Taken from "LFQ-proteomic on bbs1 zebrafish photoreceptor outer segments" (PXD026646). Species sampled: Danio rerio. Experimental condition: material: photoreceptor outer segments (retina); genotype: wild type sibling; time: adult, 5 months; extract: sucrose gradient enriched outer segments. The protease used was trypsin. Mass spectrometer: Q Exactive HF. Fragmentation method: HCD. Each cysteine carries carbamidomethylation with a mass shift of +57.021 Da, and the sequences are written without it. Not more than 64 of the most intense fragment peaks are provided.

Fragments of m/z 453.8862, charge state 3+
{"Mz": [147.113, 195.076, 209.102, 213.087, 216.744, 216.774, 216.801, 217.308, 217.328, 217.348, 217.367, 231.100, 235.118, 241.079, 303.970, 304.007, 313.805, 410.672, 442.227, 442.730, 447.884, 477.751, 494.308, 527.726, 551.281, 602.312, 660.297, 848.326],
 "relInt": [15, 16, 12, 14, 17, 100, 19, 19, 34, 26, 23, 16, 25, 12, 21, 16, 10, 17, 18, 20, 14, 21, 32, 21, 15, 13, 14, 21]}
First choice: EEFAHDHPHIK
Confidence: secure, 99%
Modified residues: none
Formula: C61H86N18O18
Theoretical neutral mass: 1358.6367 Da
Precursor mass error: +0.0 ppm
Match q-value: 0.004
From protein: Malic enzyme (me3, A4QPA0)
Location: 386-396
Species: Danio rerio
Precursor neutral mass: 1358.637 Da
Order taken from the database: H5-H7, P8-I10
Peaks accounted for: 494.308 y4, 848.326 b7-H2O, 477.751 y8++, 442.227 y7++, 231.100 a2, 147.113 y1, 551.281 y9++, 447.884 p-H2O+++, 241.079 b2-H2O